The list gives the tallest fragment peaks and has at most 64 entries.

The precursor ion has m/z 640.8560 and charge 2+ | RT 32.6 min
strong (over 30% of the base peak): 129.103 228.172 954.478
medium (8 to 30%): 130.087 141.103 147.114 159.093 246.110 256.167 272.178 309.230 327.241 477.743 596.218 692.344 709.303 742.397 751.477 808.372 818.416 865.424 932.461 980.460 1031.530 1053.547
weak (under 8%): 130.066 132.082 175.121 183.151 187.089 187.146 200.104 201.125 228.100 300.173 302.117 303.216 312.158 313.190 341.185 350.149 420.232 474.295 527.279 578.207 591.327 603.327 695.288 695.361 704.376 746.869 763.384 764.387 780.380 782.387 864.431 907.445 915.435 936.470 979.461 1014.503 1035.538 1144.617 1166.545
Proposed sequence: VKVPDHMDLVK (firm)
Formula: C57H97N15O16S
Theoretical neutral mass: 1279.6958 Da
Error: +1.3 ppm
Share of listed intensity explained: 52%
Organism: Trichoplusia ni
Observed mass: 1279.697 Da
Residues whose order the peaks leave open: P4-D5, H6-M7, D8-L9
Matched peaks: y(1) at 147.114; y(4) at 474.295; y(6) at 742.397; y(8) at 954.478; y(8)++ at 477.743; y(9) at 1053.547; y(9)++ at 527.279; y(10)++ at 591.327; b(2) at 228.172; b(3) at 327.241; b(9) at 1035.538; y(1)-H2O at 129.103; y(1)-NH3 at 130.087; y(8)-H2O at 936.470; b(3)-H2O at 309.230; int(VPD) at 312.158; int(PDH) at 350.149; int(PDHMD) at 596.218; int(PDHMDL) at 709.303

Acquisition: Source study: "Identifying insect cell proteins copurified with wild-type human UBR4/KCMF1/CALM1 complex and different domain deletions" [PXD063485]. The analysed material came from Trichoplusia ni. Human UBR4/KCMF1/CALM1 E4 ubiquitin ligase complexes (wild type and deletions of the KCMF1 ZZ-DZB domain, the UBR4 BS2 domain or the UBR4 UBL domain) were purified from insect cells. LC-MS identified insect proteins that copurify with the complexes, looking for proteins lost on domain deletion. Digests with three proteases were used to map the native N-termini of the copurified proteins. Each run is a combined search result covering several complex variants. The sample: strain: High Five cells; material: purified recombinant human UBR4/KCMF1/CALM1 complex with copurified insect proteins; extract: HisTrap affinity and size-exclusion purification. The protease here was trypsin. Instrument = Orbitrap Exploris 480; fragmentation = HCD.